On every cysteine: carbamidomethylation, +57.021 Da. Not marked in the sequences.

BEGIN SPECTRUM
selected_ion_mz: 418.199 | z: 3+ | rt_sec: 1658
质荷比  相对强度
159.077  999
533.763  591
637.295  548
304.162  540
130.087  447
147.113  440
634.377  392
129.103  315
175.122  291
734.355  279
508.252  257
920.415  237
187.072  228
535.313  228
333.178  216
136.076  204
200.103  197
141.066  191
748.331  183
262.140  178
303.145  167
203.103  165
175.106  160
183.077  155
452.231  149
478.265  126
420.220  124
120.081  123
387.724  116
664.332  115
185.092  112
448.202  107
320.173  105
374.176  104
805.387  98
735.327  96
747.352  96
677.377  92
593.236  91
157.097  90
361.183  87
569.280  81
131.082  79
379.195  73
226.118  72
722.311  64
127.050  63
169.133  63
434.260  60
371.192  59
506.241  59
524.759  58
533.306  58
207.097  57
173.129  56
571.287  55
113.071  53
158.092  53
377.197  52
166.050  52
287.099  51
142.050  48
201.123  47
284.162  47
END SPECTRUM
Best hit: DAYRPTTDADK, confident
Calculated mass: 1251.5731 Da | Matched intensity: 43% | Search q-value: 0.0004 | Measured neutral mass: 1251.575 Da | Stretches of unproven order: P5-T7
Peak annotations: y1+ 147.113; y2+ 262.140; y3+ 333.178; y4+ 448.202; y7+ 747.352; y7++ 374.176; y8++ 452.231; y9++ 533.763; y10++ 569.280; b2+ 187.072; b4+ 506.241; b7+ 805.387; b8+ 920.415; y1-H2O+ 129.103; y1-NH3+ 130.087; y9-H2O++ 524.759; a2+ 159.077; imm. Y 136.076

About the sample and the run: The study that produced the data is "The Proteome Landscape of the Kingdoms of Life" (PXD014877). Experimental condition: organism: Gallus gallus; fraction: high-pH fraction 7. Peptides were generated by digestion with trypsin. Data were collected with HCD fragmentation on Q Exactive.